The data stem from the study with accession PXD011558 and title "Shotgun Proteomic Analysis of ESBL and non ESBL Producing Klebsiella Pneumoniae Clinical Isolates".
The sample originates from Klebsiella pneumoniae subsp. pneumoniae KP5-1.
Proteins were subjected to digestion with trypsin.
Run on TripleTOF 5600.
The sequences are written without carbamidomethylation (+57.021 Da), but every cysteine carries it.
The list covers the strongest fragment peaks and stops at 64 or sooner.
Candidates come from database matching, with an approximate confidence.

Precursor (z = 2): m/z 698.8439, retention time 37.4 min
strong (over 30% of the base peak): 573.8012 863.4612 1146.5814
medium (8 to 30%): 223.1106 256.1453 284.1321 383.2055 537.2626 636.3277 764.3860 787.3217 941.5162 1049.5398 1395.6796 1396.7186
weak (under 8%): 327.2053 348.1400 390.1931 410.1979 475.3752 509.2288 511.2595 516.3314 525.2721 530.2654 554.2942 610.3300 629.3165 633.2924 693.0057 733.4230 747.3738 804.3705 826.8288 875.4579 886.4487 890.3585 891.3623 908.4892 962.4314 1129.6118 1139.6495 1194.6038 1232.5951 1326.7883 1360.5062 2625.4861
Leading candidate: SYPWVQVFENK (99%)
Calculated mass: 1395.6823 Da
Precursor error: -6.5 ppm
Bond coverage: 7 of 10
Precursor neutral mass: 1395.673 Da
Order not fixed by the main ion series: S1-Y2, E9-K11
Explained peaks: a2 223.1106; internal PW-CO 256.1453; internal PW 284.1321; internal VQV 327.2053; internal PWV 383.2055; y3 390.1931; internal PWVQ 511.2595; y8++ 525.2721; y4 537.2626; y9++ 573.8012; internal PWVQV 610.3300; b5 633.2924; y5 636.3277; y6-NH3 747.3738; y6 764.3860; y7 863.4612; y8 1049.5398; y9 1146.5814; b10-H2O 1232.5951